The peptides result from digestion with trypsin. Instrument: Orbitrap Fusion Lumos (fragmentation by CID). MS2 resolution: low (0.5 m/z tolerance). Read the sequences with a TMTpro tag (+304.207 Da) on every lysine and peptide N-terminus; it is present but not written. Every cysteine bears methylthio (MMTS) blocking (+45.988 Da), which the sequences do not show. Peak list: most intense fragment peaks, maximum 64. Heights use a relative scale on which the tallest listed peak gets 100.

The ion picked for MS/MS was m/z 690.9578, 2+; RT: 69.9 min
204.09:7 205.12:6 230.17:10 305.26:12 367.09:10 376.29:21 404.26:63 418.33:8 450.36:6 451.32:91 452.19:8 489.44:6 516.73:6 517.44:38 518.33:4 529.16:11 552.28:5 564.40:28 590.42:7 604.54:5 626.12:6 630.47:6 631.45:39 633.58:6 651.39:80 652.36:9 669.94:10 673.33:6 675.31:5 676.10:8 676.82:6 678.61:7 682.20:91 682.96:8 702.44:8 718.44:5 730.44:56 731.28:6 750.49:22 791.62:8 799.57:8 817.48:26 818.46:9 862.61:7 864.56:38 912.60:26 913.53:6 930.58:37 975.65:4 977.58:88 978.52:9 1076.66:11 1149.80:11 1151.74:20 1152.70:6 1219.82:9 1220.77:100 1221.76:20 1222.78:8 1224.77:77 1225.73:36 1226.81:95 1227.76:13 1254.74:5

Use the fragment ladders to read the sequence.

The neutral mass of the precursor (m/z 690.9578, 2+) is 1379.901 Da.

y series, C-terminal end first, starting from the mass of water plus a proton (19.018):
y1 451.32: +432.30 = K(+304.21)
y2 564.40: +113.08 = L/I
y3 651.39: +86.99 = S
y4 750.49: +99.10 = V
y5 864.56: +114.07 = N
y6 977.58: +113.02 = L/I
Going from the last y ion to the whole peptide (MH+): 403.33 = V with the terminal +304.21

The b series is read from the N-terminus and starts from a proton (1.007):
b1 404.26: +403.25 = V with the terminal +304.21
b2 517.44: +113.18 = L/I
b3 631.45: +114.01 = N
b4 730.44: +98.99 = V
b5 817.48: +87.04 = S
b6 930.58: +113.10 = L/I
From the last b ion to the whole peptide (MH+, less water): 432.32 = K(+304.21)

Sequence matched: VLNVSIK (theoretical mass 1379.900 Da). The steps do not tell L from I, so the letters chosen there are not shown by the ladders.

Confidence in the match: 0.99
Labelled peaks: y1 +K at 451.32; y2 +I at 564.40; y3 +S at 651.39; y4 +V at 750.49; y5 +N at 864.56; y6 +L at 977.58; b1 +V at 404.26; b2 +L at 517.44; b3 +N at 631.45; b4 +V at 730.44; b5 +S at 817.48; b6 +I at 930.58; b5-H2O at 799.57; b6-H2O at 912.60; a1 at 376.29; a4 at 702.44; precursor-H2O^2 at 682.20; y1 M+1 at 452.19; b2 M+1 at 518.33; y3 M+1 at 652.36; b4 M+1 at 731.28; b5 M+1 at 818.46; y6 M+1 at 978.52